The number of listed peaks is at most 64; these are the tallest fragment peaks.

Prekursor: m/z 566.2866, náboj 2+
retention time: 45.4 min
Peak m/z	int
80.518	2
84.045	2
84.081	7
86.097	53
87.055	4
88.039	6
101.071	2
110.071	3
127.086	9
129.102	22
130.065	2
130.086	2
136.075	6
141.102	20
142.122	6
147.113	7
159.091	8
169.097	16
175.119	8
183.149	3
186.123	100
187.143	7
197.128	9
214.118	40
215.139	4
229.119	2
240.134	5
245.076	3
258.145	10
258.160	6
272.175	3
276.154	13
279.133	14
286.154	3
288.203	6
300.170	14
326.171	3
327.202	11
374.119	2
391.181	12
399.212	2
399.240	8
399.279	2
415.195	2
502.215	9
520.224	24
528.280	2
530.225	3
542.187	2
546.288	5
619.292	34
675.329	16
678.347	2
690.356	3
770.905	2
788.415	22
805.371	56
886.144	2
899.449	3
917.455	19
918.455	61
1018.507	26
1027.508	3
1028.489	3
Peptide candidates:
1) NVIWVEDEK - confident
Modifications: none
Formula: C51H78N12O17
Precursor error: -1.9 ppm
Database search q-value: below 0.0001
Order not fixed by the main ion series: N1-V2
Annotated peaks: 84.045 (E-H2O immonium); 84.081 (K-NH3 immonium); 86.097 (L/I immonium); 87.055 (a1); 88.039 (D immonium); 129.102 (y1-H2O); 130.086 (y1-NH3); 147.113 (y1); 159.091 (W immonium); 186.123 (a2); 214.118 (b2); 229.119 (VE internal); 245.076 (ED internal); 258.145 (y2-H2O); 258.160 (WV-CO internal); 272.175 (IW-CO internal); 276.154 (y2); 286.154 (WV internal); 300.170 (IW internal); 327.202 (b3); 374.119 (EDE internal); 391.181 (y3); 399.240 (VIW internal); 415.195 (WVE internal); 502.215 (y4-H2O); 520.224 (y4); 528.280 (IWVE internal); 530.225 (WVED internal); 619.292 (y5); 805.371 (y6); 918.455 (y7)

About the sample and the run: Organism: Schistosoma mansoni. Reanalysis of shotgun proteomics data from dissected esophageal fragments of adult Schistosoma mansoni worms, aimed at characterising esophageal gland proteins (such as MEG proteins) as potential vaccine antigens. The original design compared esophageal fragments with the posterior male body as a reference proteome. Peptides were generated by digestion with trypsin. Recorded on Q Exactive HF.